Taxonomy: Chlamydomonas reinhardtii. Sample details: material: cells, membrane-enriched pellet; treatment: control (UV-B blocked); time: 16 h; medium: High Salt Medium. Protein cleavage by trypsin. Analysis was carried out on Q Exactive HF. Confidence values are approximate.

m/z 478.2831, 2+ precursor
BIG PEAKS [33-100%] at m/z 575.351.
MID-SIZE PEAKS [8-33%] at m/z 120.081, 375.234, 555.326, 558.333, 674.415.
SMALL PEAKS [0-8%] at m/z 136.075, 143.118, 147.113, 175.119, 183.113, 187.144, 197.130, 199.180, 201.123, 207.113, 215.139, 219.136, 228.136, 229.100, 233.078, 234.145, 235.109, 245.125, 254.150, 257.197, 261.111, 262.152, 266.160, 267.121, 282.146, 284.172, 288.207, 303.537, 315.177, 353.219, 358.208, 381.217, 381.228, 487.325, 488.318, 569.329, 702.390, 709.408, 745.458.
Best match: [Gln->pyro-Glu]-QVAVSILSR
Confidence: very high
Lower-ranked matches: n/a
Modified residues: cyclisation to pyroglutamate on the N-terminus; Formula: C42H74N12O13; Theoretical neutral mass: 954.5498 Da; Precursor error: +1.9 ppm; Matched intensity: 63%; Bonds covered: 7 of 8; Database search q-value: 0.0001; Precursor neutral mass: 954.552 Da
Fragment ions: 175.119: y1 | 262.152: y2 | 375.234: y3 | 488.318: y4 | 575.351: y5 | 674.415: y6 | 745.458: y7 | 282.146: b3 | 381.217: b4 | 245.125: y2-NH3 | 358.208: y3-NH3 | 558.333: y5-NH3 | 183.113: a2 | 254.150: a3 | 353.219: a4 | 201.123: int. SI